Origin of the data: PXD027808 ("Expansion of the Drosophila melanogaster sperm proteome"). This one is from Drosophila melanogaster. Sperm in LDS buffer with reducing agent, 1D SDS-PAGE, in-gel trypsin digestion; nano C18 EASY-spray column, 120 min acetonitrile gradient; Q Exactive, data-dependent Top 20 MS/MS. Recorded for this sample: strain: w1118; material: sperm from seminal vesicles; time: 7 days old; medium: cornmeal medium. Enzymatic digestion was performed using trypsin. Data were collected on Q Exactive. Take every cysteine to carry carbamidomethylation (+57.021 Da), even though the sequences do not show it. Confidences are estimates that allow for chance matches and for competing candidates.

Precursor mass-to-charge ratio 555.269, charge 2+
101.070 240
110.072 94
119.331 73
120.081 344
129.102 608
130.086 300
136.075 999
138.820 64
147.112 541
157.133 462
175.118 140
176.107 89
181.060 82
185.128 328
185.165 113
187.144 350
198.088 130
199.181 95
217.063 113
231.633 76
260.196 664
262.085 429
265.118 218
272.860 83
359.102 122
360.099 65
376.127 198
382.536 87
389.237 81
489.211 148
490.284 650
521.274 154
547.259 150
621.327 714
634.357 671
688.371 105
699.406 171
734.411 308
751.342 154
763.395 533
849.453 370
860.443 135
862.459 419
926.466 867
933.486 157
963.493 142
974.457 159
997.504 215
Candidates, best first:
* M[Oxidation]NNLMTELK	very high
Modified residues: oxidation on M1
Calculated monoisotopic mass: 1108.5257 Da
Explained intensity: 37%
Backbone bonds with an ion: 7 of 8
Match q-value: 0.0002
Protein: Male fertility factor kl5 (kl-5, Q5LJN5)
Organism: Drosophila melanogaster
Precursor neutral mass: 1108.523 Da
Order not fixed by the main ion series: M1-N2
Peak labels:
mz,ion
129.102,y1-H2O
130.086,y1-NH3
147.112,y1
198.088,b2-CH4SO
260.196,y2
262.085,b2
359.102,b3-NH3
376.127,b3
389.237,y3
489.211,b4
490.284,y4
621.327,y5
734.411,y6